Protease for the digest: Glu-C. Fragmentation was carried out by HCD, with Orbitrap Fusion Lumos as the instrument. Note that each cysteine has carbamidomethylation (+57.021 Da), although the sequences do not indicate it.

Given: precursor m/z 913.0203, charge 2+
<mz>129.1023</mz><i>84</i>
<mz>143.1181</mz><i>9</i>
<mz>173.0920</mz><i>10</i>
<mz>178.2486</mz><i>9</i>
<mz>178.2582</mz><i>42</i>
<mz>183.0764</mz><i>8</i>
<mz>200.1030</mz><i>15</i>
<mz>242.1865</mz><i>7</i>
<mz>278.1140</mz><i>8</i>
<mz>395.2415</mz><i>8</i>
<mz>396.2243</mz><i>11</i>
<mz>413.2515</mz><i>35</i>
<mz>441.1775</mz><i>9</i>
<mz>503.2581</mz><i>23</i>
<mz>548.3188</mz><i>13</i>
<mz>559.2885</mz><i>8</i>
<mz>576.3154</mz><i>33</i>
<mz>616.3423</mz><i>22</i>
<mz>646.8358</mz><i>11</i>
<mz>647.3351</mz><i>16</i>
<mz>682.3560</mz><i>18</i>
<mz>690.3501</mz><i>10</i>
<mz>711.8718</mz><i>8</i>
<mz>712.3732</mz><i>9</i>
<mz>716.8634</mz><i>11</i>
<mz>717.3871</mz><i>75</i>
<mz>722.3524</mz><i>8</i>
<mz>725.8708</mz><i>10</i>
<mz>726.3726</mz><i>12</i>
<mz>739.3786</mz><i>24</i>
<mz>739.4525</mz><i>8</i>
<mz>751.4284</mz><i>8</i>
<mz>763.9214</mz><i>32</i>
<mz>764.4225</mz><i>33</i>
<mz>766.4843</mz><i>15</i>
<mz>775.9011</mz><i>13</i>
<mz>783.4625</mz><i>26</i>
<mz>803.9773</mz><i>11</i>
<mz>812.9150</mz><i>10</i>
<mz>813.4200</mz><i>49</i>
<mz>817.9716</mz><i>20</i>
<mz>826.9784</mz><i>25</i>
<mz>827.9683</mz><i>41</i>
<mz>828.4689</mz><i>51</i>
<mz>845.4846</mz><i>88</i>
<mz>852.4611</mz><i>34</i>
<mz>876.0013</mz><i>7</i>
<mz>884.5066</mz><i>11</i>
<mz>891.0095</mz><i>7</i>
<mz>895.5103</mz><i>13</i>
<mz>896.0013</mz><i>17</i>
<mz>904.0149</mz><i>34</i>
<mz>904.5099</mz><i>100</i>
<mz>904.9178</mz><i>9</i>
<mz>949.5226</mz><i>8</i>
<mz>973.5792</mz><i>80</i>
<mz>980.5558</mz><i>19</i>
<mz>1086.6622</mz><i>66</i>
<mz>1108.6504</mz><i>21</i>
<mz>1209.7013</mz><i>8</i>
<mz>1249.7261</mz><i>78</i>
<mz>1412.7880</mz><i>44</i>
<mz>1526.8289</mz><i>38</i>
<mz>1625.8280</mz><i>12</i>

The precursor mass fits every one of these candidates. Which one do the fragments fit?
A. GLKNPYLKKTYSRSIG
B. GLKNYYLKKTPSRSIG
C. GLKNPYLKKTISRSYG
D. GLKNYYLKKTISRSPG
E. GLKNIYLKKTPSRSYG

D. Looking at matched b and y ions, we get 7 for A, 18 for B, 7 for C, 22 for D and 6 for E.

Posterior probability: 0.99
What each peak is: 143.12 = a2, 173.09 = y2, 242.19 = LK internal, 278.11 = NY internal, 395.24 = b4-H2O, 396.22 = b4-NH3, 413.25 = b4, 441.18 = NYY internal, 503.26 = y5, 548.32 = a5, 559.29 = b5-NH3, 576.32 = b5, 616.34 = y6, 717.39 = y7, 722.35 = b6-NH3, 739.38 = b6, 763.92 = y13²⁺, 764.42 = y13²⁺ isotope, 783.46 = b13²⁺, 817.97 = b14-H2O²⁺, 826.98 = b14²⁺, 827.97 = y14²⁺, 828.47 = y14²⁺ isotope, 845.48 = y8, 852.46 = b7, 876.00 = y15-NH3²⁺, 884.51 = y15²⁺, 904.01 = p-H2O²⁺, 904.51 = p-NH3²⁺, 973.58 = y9, 980.56 = b8, 1086.66 = y10, 1108.65 = b9, 1209.70 = b10, 1249.73 = y11, 1412.79 = y12, 1526.83 = y13